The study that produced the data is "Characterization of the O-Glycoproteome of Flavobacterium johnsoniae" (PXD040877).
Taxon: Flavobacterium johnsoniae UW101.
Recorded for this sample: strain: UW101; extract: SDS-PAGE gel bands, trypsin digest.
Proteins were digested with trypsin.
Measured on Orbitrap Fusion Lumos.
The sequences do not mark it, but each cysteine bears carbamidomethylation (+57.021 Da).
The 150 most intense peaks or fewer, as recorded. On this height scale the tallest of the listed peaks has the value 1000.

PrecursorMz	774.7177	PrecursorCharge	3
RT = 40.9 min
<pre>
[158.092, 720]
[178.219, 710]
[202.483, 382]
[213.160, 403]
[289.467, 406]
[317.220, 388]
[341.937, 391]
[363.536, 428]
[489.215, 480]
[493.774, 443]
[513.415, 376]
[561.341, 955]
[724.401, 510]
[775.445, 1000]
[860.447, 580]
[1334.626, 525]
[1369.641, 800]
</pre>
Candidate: NAQNGLEIIDETHYYPFGLK [uncertain]
Measured neutral mass: 2321.131 Da
Peak assignments: 158.092 a2; 317.220 y3; 561.341 y5; 724.401 y6; 1369.641 y11